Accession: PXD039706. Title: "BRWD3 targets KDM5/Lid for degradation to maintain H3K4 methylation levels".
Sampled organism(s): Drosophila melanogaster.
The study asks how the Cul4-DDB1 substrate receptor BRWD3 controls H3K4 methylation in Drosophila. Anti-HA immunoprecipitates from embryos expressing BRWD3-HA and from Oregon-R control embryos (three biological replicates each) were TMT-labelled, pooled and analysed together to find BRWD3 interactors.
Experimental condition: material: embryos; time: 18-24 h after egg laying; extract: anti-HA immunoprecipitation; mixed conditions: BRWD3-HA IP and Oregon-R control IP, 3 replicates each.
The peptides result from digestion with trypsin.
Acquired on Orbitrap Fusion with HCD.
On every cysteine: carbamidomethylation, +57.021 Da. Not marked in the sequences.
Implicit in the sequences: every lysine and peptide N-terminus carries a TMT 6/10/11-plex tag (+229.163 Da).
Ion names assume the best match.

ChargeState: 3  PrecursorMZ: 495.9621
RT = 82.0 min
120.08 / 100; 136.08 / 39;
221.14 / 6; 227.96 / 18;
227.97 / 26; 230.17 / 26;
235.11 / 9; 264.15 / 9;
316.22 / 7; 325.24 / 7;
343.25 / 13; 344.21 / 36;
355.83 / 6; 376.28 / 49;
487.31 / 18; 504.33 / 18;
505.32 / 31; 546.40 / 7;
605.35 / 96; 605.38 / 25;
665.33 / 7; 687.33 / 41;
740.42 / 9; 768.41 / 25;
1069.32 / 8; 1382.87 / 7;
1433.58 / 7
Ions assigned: 376.28 -> y1 +K; 504.33 -> y2 +Q; 605.38 -> y3 +T; 343.25 -> b1 +L; 605.35 -> b3 +FD; 768.41 -> b4 +Y; 487.31 -> y2-NH3; 740.42 -> a4; 120.08 -> imm(F); 136.08 -> imm(Y); 230.17 -> whole tag
Possible identities:
1) LFDYITQK [firm, 99%]
Mods: only the fixed ones
Chemical formula: C65[13C]8H114N12[15N]2O18
Precursor error: +0.0 ppm
Share of listed intensity explained: 64%
Bonds covered: 6 of 7
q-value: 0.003
Protein match: FACT complex subunit Ssrp1 (Ssrp, Q05344)
Residues: 414-421
Organism: Drosophila melanogaster
Residues whose order the peaks leave open: F2-D3